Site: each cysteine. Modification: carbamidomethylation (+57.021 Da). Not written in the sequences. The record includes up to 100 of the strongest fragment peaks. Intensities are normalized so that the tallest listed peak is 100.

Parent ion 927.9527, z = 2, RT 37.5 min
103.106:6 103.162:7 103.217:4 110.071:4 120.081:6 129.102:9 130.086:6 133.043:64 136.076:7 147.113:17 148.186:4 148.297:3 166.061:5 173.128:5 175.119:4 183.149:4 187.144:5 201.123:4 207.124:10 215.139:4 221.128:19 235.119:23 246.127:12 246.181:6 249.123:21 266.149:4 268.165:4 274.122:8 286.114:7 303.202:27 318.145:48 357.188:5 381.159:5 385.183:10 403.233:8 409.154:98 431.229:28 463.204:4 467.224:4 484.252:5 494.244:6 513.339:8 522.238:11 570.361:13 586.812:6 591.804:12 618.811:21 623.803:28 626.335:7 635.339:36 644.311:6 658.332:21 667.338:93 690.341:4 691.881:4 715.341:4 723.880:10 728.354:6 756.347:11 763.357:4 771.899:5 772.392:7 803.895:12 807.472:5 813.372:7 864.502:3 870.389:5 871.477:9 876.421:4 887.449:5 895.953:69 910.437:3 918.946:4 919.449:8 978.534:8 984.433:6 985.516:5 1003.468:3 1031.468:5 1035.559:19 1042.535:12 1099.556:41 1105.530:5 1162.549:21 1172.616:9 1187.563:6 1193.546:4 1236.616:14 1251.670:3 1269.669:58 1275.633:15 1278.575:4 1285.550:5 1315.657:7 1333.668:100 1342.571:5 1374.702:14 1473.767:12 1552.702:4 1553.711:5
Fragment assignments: 110.071 imm(H), 120.081 imm(F), 129.102 y1-H2O, 130.086 y1-NH3, 133.043 imm(C(cam)), 147.113 y1, 207.124 PH-CO internal, 221.128 a2, 235.119 PH internal, 246.127 CI-CO internal, 246.181 y2, 249.123 b2, 268.165 GPI internal, 274.122 CI internal, 303.202 y3, 381.159 a3, 409.154 b3, 463.204 PHGGGG internal, 494.244 a4, 513.339 y5, 522.238 b4, 570.361 y6, 586.812 y14-CH4SO++, 618.811 y14++, 635.339 y15-CH4SO++, 667.338 y15++, 691.881 y16-CH4SO++, 723.880 y16++, 728.354 a6, 756.347 b6, 771.899 y17-CH4SO++, 803.895 y17++, 807.472 y9-CH4SO, 813.372 b7, 870.389 b8, 871.477 y9, 895.953 precursor-CH4SO++, 918.946 precursor-H2O++, 919.449 precursor-H2O++ M+1, 978.534 y12-CH4SO, 984.433 b10, 985.516 y11, 1035.559 y13-CH4SO, 1042.535 y12, 1099.556 y13, 1172.616 y14-CH4SO, 1236.616 y14, 1269.669 y15-CH4SO, 1278.575 b14-CH4SO, 1285.550 b13, 1333.668 y15, 1342.571 b14, 1552.702 b16, 1553.711 b16 M+1
Rank 1: TFCIPHGGGGPGM[Oxidation]GPIGVK
How sure: confident
Modifications: oxidation on M13
Chemical formula: C81H127N23O23S2
Monoisotopic mass: 1853.8917 Da
Bond coverage: 13 of 18
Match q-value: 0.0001

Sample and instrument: Proteins were subjected to digestion with trypsin. Setup: Orbitrap Exploris 480, HCD.